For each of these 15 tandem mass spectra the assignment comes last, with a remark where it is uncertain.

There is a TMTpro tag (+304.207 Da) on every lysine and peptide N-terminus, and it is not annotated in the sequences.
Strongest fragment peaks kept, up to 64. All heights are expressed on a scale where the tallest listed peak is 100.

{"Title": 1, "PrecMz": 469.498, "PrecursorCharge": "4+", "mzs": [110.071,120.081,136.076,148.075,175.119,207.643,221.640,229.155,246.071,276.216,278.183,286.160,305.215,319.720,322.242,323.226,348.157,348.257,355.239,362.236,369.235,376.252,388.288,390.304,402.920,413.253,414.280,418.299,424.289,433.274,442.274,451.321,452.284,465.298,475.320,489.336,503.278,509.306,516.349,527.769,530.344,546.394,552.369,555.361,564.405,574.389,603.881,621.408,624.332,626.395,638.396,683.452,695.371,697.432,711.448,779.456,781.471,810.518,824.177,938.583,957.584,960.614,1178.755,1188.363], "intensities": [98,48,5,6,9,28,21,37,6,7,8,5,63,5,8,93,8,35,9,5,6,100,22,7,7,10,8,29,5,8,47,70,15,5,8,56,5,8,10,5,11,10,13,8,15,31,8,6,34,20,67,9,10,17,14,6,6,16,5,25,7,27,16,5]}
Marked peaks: none made
Leading candidate: no reliable match

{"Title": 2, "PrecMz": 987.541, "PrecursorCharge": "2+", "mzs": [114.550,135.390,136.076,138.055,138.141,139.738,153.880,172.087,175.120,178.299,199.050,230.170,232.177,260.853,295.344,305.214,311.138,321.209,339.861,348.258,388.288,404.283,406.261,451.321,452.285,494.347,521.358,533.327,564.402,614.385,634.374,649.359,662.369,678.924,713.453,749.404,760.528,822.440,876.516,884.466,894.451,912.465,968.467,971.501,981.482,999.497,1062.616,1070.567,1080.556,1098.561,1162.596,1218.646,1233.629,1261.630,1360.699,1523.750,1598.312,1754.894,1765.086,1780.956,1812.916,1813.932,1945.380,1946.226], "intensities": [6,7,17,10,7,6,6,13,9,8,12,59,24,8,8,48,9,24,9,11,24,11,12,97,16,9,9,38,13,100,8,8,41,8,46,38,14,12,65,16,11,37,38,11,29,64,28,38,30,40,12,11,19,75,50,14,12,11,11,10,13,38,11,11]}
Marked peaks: none made
Leading candidate: no peptide assigned

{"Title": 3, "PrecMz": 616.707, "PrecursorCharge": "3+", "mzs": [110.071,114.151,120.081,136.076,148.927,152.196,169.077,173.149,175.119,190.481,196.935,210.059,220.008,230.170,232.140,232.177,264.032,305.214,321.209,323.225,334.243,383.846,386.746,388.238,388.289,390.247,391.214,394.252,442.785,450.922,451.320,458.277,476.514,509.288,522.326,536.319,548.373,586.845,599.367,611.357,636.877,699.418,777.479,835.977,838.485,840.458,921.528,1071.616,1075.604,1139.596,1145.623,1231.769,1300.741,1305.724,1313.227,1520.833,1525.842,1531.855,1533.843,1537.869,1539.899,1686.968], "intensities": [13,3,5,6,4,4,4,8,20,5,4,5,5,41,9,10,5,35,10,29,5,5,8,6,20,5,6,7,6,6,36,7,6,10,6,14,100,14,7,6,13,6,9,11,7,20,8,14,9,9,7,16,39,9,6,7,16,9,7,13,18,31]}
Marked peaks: none made
Leading candidate: unassigned

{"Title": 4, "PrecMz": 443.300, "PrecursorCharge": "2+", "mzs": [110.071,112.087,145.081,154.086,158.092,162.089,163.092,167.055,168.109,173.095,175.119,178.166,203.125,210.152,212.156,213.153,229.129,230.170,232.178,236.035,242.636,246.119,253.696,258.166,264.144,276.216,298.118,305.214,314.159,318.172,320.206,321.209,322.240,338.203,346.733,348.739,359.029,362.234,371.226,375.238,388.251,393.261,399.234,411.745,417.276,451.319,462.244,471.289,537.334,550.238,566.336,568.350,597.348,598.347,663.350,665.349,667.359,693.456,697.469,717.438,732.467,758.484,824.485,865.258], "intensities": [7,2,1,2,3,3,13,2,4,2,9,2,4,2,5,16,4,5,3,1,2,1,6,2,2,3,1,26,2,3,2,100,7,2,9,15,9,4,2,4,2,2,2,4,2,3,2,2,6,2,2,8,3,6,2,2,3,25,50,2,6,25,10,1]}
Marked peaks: none made
Leading candidate: unassigned

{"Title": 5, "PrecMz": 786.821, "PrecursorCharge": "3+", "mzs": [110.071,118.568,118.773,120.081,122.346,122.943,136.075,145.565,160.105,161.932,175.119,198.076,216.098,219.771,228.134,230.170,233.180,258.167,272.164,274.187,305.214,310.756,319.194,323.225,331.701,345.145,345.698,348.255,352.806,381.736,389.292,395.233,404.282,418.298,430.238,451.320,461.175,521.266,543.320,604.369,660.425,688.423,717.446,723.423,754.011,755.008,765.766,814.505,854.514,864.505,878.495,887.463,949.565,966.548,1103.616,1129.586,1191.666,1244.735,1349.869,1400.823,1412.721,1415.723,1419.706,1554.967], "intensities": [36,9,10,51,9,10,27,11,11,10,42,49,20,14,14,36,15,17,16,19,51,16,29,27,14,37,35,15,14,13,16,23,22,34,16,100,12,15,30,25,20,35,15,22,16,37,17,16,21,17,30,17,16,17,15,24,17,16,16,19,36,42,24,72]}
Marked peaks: none made
Leading candidate: no reliable match

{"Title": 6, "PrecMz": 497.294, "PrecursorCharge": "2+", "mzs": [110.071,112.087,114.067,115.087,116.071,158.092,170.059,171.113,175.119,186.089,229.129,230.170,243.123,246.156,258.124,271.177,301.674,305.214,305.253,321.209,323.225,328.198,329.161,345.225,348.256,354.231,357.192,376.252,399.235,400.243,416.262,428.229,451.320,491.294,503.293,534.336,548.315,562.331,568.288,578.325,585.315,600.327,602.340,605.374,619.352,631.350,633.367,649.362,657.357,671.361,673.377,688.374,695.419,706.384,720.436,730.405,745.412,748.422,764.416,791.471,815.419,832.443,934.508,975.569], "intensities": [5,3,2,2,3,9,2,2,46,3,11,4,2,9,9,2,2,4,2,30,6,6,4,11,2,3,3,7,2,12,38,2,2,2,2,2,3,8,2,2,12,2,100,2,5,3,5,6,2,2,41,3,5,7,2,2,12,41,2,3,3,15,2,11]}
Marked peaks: none made
Leading candidate: unidentified

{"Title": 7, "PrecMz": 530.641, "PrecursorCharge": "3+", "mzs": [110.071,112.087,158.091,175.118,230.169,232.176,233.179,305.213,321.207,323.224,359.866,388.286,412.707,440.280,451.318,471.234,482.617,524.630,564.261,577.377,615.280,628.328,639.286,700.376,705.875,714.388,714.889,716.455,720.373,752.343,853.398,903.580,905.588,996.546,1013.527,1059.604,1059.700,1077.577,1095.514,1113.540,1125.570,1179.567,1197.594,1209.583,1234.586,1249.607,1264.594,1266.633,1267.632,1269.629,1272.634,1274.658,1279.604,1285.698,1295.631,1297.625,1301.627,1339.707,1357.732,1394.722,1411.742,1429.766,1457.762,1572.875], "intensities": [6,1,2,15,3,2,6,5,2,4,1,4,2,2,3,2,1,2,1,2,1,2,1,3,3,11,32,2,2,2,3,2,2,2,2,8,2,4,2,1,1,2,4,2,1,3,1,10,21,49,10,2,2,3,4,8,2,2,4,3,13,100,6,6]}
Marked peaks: none made
Leading candidate: no reliable match

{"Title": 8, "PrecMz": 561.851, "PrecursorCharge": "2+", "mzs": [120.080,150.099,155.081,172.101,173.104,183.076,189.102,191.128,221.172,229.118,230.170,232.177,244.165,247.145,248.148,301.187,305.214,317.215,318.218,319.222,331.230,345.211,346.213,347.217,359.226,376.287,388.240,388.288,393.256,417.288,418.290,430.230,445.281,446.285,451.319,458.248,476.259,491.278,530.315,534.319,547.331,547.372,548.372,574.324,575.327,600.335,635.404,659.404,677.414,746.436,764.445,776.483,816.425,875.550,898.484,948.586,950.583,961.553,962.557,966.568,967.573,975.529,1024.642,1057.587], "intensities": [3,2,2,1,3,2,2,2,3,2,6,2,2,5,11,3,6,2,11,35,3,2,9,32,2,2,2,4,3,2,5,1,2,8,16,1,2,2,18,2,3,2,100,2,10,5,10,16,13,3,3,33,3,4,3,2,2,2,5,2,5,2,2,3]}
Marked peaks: none made
Leading candidate: not identified

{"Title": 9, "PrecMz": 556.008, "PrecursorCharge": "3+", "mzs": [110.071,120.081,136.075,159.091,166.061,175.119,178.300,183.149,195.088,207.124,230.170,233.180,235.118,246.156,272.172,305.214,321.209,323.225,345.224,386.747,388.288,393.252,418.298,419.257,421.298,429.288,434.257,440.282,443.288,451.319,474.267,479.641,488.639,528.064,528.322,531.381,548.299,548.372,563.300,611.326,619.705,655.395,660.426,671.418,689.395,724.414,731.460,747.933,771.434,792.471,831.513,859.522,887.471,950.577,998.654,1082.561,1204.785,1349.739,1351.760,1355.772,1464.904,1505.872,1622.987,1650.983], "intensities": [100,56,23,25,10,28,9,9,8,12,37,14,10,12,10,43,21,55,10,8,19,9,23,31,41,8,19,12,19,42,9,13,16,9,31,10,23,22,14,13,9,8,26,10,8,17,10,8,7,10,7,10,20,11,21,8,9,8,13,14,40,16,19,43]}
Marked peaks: none made
Leading candidate: no confident match

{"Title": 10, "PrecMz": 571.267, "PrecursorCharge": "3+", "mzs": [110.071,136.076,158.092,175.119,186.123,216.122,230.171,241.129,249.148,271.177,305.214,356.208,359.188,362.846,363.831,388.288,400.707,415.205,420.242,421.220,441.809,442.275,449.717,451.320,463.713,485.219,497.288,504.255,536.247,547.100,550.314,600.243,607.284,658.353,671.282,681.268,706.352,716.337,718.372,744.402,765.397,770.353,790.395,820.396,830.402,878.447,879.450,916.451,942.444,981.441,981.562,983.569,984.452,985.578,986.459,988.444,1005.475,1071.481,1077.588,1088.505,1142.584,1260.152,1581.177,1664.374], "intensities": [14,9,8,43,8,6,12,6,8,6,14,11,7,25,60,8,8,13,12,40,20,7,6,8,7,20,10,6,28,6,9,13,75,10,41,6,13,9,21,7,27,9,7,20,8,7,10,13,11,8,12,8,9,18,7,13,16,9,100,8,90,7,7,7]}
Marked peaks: none made
Leading candidate: unidentified

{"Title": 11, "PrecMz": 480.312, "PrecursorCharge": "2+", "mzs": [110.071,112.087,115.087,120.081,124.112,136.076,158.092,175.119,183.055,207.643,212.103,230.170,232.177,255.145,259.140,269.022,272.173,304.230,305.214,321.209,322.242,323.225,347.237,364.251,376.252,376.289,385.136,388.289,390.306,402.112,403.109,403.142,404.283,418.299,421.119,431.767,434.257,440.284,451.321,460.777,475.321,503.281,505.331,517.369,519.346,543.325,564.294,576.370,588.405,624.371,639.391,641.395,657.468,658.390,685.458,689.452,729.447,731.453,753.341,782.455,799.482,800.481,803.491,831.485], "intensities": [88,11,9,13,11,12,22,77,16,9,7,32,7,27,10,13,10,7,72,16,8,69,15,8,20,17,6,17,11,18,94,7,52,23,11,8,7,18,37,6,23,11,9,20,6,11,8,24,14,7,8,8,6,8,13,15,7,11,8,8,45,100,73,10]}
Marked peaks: none made
Leading candidate: unknown

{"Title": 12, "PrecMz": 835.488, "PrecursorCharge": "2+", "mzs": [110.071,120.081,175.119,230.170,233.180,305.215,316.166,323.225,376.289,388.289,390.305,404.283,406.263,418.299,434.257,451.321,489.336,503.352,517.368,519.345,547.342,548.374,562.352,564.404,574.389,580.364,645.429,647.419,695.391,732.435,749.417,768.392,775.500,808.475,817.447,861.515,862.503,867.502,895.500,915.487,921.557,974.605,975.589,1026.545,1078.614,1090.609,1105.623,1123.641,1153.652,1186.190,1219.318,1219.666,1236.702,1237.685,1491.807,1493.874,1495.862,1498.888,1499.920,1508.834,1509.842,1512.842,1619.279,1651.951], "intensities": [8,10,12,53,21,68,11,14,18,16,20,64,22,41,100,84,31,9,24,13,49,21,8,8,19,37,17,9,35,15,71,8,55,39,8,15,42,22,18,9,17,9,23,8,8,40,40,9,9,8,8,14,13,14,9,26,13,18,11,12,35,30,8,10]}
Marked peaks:
  451.321 y1
  580.364 y2
  921.557 y5
  1123.641 y7
  1236.702 y8
  434.257 b1
  547.342 b2
  749.417 b4
  1090.609 b7
  1219.666 b8
  562.352 y2-18
  1105.623 y7-18
  406.263 a1
  519.345 a2
  305.215 cleaved tag
Leading candidate: ELAMDLIEK - less likely; alternatively ELAMLDIEK - less likely

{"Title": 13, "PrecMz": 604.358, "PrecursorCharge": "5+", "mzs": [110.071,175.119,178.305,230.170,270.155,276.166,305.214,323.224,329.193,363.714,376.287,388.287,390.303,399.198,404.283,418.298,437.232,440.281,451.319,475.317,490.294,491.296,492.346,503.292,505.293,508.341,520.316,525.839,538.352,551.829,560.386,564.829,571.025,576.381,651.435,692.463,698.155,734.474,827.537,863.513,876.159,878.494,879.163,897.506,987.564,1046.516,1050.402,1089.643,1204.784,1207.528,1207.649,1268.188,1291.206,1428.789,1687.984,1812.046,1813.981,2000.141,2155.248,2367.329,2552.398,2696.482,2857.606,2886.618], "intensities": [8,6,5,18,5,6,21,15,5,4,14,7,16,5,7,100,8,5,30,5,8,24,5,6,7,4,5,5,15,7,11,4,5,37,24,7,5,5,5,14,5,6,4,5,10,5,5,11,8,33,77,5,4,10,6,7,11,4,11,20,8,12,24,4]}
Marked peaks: none made
Leading candidate: none found

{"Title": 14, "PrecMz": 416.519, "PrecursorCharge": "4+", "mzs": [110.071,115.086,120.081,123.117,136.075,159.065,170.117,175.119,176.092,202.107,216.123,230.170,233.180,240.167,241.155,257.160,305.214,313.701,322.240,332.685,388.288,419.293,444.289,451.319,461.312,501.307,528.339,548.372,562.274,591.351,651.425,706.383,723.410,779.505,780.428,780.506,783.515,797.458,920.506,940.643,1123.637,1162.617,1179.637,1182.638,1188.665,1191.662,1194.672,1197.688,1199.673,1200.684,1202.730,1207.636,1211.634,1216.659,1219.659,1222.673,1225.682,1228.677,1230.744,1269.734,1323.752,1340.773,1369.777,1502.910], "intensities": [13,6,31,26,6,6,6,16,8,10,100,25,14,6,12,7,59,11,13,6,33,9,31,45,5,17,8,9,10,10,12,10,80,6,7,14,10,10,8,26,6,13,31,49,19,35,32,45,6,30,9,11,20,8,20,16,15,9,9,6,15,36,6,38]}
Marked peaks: none made
Leading candidate: unidentified

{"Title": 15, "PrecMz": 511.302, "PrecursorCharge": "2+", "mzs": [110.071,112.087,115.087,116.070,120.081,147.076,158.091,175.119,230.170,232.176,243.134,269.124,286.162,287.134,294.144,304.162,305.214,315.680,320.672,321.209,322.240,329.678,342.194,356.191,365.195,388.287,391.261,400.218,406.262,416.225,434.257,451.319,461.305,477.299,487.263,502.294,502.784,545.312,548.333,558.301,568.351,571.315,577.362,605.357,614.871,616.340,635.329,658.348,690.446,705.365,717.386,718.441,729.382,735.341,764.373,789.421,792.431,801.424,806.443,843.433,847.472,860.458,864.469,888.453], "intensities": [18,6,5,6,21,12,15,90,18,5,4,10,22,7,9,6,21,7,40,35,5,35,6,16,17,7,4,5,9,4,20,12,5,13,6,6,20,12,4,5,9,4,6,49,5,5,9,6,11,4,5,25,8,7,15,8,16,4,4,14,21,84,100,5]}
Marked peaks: none made
Leading candidate: no confident match

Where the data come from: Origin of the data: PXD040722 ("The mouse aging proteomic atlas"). Taxon: Mus musculus. Peptides were produced with trypsin as the protease. The measurements were made on Orbitrap Fusion Lumos.